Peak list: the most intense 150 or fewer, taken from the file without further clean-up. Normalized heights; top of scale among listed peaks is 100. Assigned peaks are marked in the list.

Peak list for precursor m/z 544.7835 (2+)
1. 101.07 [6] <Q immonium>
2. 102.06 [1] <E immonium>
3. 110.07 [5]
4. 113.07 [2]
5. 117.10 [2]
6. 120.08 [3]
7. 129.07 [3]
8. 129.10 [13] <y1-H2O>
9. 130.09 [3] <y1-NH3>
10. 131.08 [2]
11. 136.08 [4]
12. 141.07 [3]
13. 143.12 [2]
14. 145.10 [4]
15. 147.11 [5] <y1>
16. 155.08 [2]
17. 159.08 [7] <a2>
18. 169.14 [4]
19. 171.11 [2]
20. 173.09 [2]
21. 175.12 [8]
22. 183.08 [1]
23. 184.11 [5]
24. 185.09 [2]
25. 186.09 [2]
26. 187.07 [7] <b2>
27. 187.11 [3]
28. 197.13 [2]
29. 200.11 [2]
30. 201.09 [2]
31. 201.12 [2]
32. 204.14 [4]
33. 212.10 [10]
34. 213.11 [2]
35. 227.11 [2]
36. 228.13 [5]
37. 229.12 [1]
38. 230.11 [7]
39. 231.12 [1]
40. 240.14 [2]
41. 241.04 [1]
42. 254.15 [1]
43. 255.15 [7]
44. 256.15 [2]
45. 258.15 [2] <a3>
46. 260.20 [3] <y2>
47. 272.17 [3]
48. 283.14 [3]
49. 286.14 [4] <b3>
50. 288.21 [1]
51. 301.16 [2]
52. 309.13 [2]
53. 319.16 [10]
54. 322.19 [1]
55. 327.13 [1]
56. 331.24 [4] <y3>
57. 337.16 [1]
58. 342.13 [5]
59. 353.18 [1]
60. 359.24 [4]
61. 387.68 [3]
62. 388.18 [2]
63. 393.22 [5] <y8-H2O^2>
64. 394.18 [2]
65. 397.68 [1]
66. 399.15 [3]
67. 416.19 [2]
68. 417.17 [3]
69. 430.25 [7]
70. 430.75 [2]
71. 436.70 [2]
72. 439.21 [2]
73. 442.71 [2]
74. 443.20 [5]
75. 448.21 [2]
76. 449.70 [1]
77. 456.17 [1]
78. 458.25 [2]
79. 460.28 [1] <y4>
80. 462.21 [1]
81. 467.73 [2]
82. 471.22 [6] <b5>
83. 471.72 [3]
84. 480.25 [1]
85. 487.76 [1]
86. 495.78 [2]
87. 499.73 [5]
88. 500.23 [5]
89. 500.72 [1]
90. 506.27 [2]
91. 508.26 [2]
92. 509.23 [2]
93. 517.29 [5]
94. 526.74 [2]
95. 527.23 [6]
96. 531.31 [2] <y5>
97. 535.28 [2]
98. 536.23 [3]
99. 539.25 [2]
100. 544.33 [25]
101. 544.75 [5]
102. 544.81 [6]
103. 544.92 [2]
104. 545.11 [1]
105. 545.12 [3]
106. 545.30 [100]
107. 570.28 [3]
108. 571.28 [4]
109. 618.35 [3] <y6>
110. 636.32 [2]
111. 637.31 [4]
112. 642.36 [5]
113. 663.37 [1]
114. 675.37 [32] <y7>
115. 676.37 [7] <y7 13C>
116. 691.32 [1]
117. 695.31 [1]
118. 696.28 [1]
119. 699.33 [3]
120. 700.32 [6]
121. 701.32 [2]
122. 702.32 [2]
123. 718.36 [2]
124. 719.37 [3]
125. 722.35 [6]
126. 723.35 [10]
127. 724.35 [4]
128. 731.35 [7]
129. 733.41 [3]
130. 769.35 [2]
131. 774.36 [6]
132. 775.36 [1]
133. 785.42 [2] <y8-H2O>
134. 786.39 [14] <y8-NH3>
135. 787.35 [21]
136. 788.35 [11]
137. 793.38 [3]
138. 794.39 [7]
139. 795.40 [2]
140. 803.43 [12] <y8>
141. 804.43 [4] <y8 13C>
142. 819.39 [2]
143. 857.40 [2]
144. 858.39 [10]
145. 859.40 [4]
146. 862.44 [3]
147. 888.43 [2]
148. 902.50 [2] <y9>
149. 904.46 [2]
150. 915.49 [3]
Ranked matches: {"ADVQGSAEALK": "90%"}
PTMs: none
Calculated monoisotopic mass: 1087.5510 Da
Mass error: +1.4 ppm
Explained intensity: 21%
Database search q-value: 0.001
Precursor neutral mass: 1087.552 Da

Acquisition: Source species: Desulfofundulus sp. TPOSR. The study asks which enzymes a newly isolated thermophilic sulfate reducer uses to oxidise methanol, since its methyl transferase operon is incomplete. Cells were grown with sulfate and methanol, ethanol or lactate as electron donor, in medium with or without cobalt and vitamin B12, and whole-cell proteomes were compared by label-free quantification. Recorded for this sample: strain: TPOSR (DSM 110707); genome: GCF_011393055.1; material: cells; treatment: methanol (20 mM) as electron donor; time: mid-exponential phase. The enzyme used for digestion was trypsin. Mass spectrometer Orbitrap Exploris 480, fragmentation HCD.